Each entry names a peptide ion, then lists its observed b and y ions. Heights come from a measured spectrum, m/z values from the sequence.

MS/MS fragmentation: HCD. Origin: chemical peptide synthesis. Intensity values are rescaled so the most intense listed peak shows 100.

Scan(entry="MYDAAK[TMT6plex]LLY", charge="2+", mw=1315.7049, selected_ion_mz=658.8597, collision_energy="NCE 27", mzs=[182.081, 295.111, 295.165, 408.249, 410.138, 455.239, 481.175, 511.781, 552.212, 568.323, 765.507, 836.544, 907.581, 909.470, 1022.608, 1135.638, 1185.672], intensities=[7, 20, 16, 3, 36, 62, 10, 55, 5, 26, 43, 39, 31, 41, 100, 4, 13], ion=["y1", "b2", "y2", "y3", "b3", "b6++", "b4", "b7++", "b5", "b8++", "y4", "y5", "y6", "b6", "y7", "b8", "y8"])

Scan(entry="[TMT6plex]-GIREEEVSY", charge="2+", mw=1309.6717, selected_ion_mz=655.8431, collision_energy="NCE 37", mzs=[182.081, 269.113, 287.192, 343.213, 368.182, 400.276, 407.735, 472.256, 521.790, 565.306, 685.419, 814.462, 911.411, 943.505, 1024.495, 1042.573, 1129.605], intensities=[47, 41, 8, 12, 2, 17, 41, 100, 25, 24, 3, 11, 4, 42, 4, 9, 4], ion=["y1", "y2", "b1", "b4++", "y3", "b2", "b5++", "b6++", "b7++", "b8++", "b4", "b5", "y7", "b6", "y8", "b7", "b8"])

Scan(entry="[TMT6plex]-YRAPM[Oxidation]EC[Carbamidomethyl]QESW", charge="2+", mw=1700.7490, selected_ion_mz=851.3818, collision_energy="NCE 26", mzs=[205.097, 292.129, 393.234, 421.172, 497.255, 549.335, 577.270, 620.372, 641.299, 705.821, 709.261, 749.337, 864.460, 993.503, 1082.392, 1281.592, 1309.530, 1410.634, 1497.666], intensities=[16, 21, 6, 2, 10, 10, 5, 15, 19, 98, 4, 100, 4, 12, 9, 8, 6, 11, 5], ion=["y1", "y2", "b1", "y3", "b6++", "b2", "b7++", "b3", "b8++", "b9++", "y5", "b10++", "b5", "b6", "y8", "b8", "y10", "b9", "b10"])

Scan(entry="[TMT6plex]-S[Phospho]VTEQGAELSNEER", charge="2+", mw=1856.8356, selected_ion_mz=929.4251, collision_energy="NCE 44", mzs=[175.119, 304.162, 397.169, 433.204, 547.247, 634.279, 726.327, 747.363, 876.406, 911.407, 947.443, 1004.464, 1132.523, 1261.566, 1362.613, 1461.682], intensities=[100, 66, 21, 10, 9, 14, 3, 22, 4, 3, 4, 12, 9, 5, 7, 3], ion=["y1", "y2", "b1", "y3", "y4", "y5", "b4", "y6", "y7", "b6", "y8", "y9", "y10", "y11", "y12", "y13"])

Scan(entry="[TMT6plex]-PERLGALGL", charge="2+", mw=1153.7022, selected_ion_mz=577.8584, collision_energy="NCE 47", mzs=[132.102, 189.123, 302.207, 363.229, 391.740, 427.258, 430.266, 456.266, 483.800, 512.311, 543.350, 612.367, 699.451, 782.472, 828.494, 853.509], intensities=[85, 100, 10, 2, 37, 41, 5, 93, 12, 10, 7, 10, 41, 24, 7, 15], ion=["y1", "y2", "y3", "b4++", "b5++", "b6++", "y5", "b2", "b7++", "b8++", "y6", "b3", "y7", "b5", "y8", "b6"])

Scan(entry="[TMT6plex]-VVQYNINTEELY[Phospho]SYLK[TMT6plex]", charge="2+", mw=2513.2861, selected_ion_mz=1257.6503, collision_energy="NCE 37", mzs=[329.239, 376.276, 428.307, 489.360, 556.366, 652.423, 719.429, 739.455, 833.472, 946.556, 982.485, 1060.599, 1095.569, 1161.646, 1224.611, 1290.689, 1353.654, 1419.732, 1454.702, 1532.816, 1568.745, 1681.829, 1775.845, 1795.872], intensities=[93, 100, 74, 41, 81, 24, 35, 29, 63, 28, 14, 18, 11, 7, 2, 9, 2, 14, 8, 5, 7, 4, 3, 3], ion=["b1", "y1", "b2", "y2", "b3", "y3", "b4", "y4", "b5", "b6", "y5", "b7", "y6", "b8", "y7", "b9", "y8", "b10", "y9", "b11", "y10", "y11", "b12", "y12"])

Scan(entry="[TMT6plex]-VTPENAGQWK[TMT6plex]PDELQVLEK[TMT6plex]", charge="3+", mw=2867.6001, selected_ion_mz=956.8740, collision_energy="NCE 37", mzs=[329.239, 376.276, 430.286, 505.318, 618.402, 650.372, 656.382, 717.471, 770.425, 785.443, 829.000, 841.462, 845.529, 891.483, 898.483, 922.040, 956.004, 958.613, 986.069, 1012.546, 1014.580, 1026.542, 1050.099, 1076.576, 1087.656, 1107.120, 1126.110, 1171.641, 1182.652, 1202.683, 1212.621, 1220.168, 1247.173, 1270.692, 1299.736, 1569.879, 1656.994, 1843.073], intensities=[100, 84, 90, 43, 57, 1, 19, 34, 21, 87, 18, 18, 25, 52, 13, 16, 26, 18, 4, 16, 10, 31, 9, 27, 36, 8, 14, 4, 9, 8, 17, 40, 6, 19, 95, 5, 4, 3], ion=["b1", "y1", "b2", "y2", "y3", "y9++", "b4", "y4", "b5", "b10++", "y10++", "b6", "y5", "b12++", "b7", "y11++", "b13++", "y6", "y12++", "b14++", "y13++", "b8", "y14++", "b15++", "y7", "y15++", "b16++", "y16++", "b17++", "y8", "b9", "y17++", "b18++", "y18++", "y9", "b10", "y10", "y11"])

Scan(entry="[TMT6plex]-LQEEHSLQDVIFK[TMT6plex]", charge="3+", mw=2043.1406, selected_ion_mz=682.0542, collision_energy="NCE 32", mzs=[343.254, 376.276, 433.732, 471.313, 477.248, 523.344, 533.790, 597.819, 600.355, 636.428, 655.333, 658.382, 704.867, 729.398, 735.497, 761.409, 850.524, 866.457, 953.489, 978.582, 1066.573, 1091.666, 1178.698], intensities=[3, 24, 38, 3, 58, 67, 14, 24, 10, 54, 100, 2, 25, 25, 21, 6, 24, 9, 4, 14, 2, 5, 4], ion=["b1", "y1", "b5++", "b2", "b6++", "y2", "b7++", "b8++", "b3", "y3", "b9++", "y9++", "b10++", "b4", "y4", "b11++", "y5", "b5", "b6", "y6", "b7", "y7", "y8"])

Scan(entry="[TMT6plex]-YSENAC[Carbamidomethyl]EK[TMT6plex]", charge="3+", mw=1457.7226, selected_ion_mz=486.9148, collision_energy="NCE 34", mzs=[333.178, 368.697, 376.276, 480.266, 505.318, 609.308, 665.349, 723.351, 736.386, 794.388, 850.429], intensities=[26, 4, 68, 38, 100, 39, 75, 18, 13, 21, 4], ion=["y3++", "y4++", "y1", "b2", "y2", "b3", "y3", "b4", "y4", "b5", "y5"])

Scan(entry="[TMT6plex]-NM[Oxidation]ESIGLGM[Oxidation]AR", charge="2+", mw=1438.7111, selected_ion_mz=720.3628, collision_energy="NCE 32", mzs=[175.119, 344.213, 620.291, 820.435], intensities=[100, 50, 50, 100], ion=["y1", "b1", "b3", "y8"])

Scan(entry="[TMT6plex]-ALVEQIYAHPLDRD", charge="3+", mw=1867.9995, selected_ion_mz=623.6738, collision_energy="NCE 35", mzs=[290.146, 301.207, 308.158, 376.688, 405.173, 412.206, 414.291, 493.738, 513.360, 518.257, 550.280, 615.310, 627.856, 642.402, 752.369, 770.461, 790.438, 823.406, 883.545, 986.469, 1046.608, 1099.553, 1117.646], intensities=[18, 5, 6, 13, 3, 2, 17, 5, 32, 4, 2, 100, 3, 36, 24, 66, 1, 24, 28, 21, 10, 4, 12], ion=["y2", "b1", "y5++", "y6++", "y3", "y7++", "b2", "y8++", "b3", "y4", "y9++", "y5", "b9++", "b4", "y6", "b5", "b12++", "y7", "b6", "y8", "b7", "y9", "b8"])

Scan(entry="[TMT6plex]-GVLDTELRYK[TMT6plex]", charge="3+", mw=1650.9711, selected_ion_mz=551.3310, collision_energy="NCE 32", mzs=[287.192, 348.224, 376.276, 386.260, 404.766, 499.344, 519.811, 539.339, 557.327, 577.324, 614.371, 633.866, 638.859, 683.401, 715.419, 844.461], intensities=[2, 1, 9, 5, 69, 4, 100, 18, 7, 1, 50, 2, 1, 1, 5, 20], ion=["b1", "y3++", "y1", "b2", "y4++", "b3", "y6++", "y2", "b8++", "y7++", "b4", "y8++", "b9++", "y9++", "b5", "b6"])